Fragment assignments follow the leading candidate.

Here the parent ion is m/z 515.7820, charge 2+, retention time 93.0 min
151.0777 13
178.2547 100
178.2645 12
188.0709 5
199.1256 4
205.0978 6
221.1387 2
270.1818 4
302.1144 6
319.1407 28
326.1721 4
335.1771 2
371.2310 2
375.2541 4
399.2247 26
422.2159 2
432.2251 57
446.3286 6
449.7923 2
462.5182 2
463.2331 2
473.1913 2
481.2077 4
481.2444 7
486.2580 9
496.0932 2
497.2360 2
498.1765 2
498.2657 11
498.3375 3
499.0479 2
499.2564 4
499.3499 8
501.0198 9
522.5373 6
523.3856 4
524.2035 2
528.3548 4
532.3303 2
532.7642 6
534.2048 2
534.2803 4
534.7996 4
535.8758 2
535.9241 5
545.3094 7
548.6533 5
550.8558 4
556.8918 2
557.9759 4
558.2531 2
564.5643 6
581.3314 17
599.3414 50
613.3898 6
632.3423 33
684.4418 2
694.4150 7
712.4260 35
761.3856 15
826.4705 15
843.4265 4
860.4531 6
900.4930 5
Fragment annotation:
205.0978 y1 +W
319.1407 y2 +N
432.2251 y3 +L
545.3094 y4 +I
632.3423 y5 +S
761.3856 y6 +E
860.4531 y7 +V
270.1818 b3 +GIV
399.2247 b4 +E
486.2580 b5 +S
599.3414 b6 +I
712.4260 b7 +L
826.4705 b8 +N
302.1144 y2-NH3
843.4265 y7-NH3
581.3314 b6-H2O
694.4150 b7-H2O
371.2310 a4
Peptide call: GIVESILNW - 99%
PTMs: none
Precursor error: -0.0 ppm
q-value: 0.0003
Precursor neutral mass: 1029.549 Da
Stretches of unproven order: G1-I2

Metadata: The sample comes from Homo sapiens. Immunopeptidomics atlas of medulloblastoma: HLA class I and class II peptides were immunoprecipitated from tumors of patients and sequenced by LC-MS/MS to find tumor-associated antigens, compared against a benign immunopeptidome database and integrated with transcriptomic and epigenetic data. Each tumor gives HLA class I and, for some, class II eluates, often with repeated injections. Recorded for this sample: material: brain tumor tissue; clinical group: medulloblastoma; extract: HLA class I immunoprecipitation (W6/32). Undigested sample; no protease applied. The instrument was Orbitrap Fusion Lumos, and the fragmentation method was CID.